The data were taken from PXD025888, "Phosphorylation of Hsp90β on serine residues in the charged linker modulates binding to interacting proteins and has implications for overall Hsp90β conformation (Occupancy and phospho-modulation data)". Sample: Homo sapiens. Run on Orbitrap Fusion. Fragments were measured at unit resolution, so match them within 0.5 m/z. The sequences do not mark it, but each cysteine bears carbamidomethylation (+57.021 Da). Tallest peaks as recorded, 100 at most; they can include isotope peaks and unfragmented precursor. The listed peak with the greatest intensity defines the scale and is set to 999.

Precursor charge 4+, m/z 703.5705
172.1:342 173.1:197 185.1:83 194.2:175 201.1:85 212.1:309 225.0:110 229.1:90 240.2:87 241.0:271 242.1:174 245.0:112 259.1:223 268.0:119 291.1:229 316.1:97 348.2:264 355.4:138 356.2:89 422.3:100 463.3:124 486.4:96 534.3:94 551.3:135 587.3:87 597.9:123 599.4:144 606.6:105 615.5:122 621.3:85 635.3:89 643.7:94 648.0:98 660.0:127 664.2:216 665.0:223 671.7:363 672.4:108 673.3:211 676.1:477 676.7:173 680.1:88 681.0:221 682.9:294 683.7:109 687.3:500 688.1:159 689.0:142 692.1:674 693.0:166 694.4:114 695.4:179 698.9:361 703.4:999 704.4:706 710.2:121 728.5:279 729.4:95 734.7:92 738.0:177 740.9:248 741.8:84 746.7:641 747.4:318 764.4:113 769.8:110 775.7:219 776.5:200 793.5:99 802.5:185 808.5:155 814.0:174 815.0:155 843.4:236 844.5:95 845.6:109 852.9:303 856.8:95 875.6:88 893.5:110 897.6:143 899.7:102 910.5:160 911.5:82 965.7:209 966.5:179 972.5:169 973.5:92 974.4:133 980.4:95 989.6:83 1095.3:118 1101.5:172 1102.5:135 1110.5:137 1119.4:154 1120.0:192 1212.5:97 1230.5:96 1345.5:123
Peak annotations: b2 at 172.1 | y2-18 at 194.2 | y2 at 212.1 | b3-18 at 241.0 | b3 at 259.1 | y3 at 348.2 | y7^2 at 422.3 | y4 at 463.3 | y9^2 at 551.3 | y5 at 599.4 | y11^2 at 673.3 | y6 at 728.5 | y6 13C at 729.4 | y12^2 at 738.0 | y19^3 at 746.7 | y20^3 at 775.7 | y13^2 at 802.5 | y7 at 843.4 | y7 13C at 844.5 | y14^2 at 852.9 | y15^2 at 910.5 | y8 at 972.5 | y8 13C at 973.5 | y16^2 or b10-18 at 974.4 | y9 at 1101.5 | y9 13C at 1102.5 | y10 at 1230.5 | y11 at 1345.5
Top candidate: NGSLDSPGK[+8.0142]QDTEEDEEEDEK[+8.0142]DK[+8.0142]GK[+8.0142] (prob. 99%)
Molecular formula: C86[13C]24H175N23[15N]8O53
Theoretical neutral mass: 2810.2519 Da
Error: +0.3 ppm
Protein: Nuclear migration protein nudC (NUDC, Q9Y266)
Residues: 134-158
Organism: Homo sapiens
Neutral mass: 2810.253 Da
Order taken from the database: N1-G2, L4-D5, P7-Q10, G24-K25